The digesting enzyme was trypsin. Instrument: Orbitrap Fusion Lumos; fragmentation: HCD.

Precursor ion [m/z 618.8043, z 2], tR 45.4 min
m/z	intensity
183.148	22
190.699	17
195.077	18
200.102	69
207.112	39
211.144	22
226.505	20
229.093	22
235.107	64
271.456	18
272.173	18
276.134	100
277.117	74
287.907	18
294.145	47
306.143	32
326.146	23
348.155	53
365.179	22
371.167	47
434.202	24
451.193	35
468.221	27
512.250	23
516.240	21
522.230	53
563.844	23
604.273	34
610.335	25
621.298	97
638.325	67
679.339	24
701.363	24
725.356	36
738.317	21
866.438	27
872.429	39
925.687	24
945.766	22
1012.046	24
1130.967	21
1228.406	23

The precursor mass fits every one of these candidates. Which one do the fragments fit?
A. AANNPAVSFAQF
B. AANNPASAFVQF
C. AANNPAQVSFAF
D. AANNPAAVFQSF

A = AANNPAVSFAQF. b and y ions matched to peaks: 9 for A, 4 for B, 3 for C and 3 for D.

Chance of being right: 99%
Annotation: 200.102 [internal AQ], 207.112 [internal SF-CO], 229.093 [internal NN], 235.107 [internal SF], 276.134 [y2-H2O+], 277.117 [y2-NH3+], 294.145 [y2+], 306.143 [internal SFA], 326.146 [internal NNP], 348.155 [y3-NH3+], 365.179 [y3+], 371.167 [b4+], 434.202 [internal SFAQ], 451.193 [b5-NH3+], 468.221 [b5+], 512.250 [y4+], 522.230 [b6-NH3+], 610.335 [a7+], 621.298 [b7-NH3+], 638.325 [b7+], 725.356 [b8+], 866.438 [y8+], 872.429 [b9+]